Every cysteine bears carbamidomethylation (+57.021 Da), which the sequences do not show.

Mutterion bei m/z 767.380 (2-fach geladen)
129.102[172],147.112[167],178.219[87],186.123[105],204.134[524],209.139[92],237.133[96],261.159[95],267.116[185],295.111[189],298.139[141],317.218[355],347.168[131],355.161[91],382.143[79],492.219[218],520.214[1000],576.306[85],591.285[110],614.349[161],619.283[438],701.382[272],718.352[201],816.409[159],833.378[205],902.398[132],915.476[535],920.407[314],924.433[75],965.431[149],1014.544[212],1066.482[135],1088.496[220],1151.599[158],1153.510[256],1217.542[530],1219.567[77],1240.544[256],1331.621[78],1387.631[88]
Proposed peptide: DN[-17.0265]GIHVVDSPAEIGK
ID confidence: likely
Peak identities: 147.112 y1, 204.134 y2, 317.218 y3, 614.349 y6, 701.382 y7, 816.409 y8, 915.476 y9, 1014.544 y10, 1151.599 y11, 576.306 y11++, 520.214 b5, 619.283 b6, 718.352 b7, 833.378 b8, 920.407 b9, 1088.496 b11, 1217.542 b12, 129.102 y1-H2O, 186.123 y2-H2O, 902.398 b9-H2O, 492.219 a5, 591.285 a6, 209.139 internal HV-CO, 237.133 internal HV, 298.139 internal PAE

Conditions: Derived from Flavobacterium johnsoniae UW101. Sample conditions: strain: UW101; extract: SDS-PAGE gel bands, trypsin digest. Protease used: trypsin. Acquired on Orbitrap Fusion Lumos.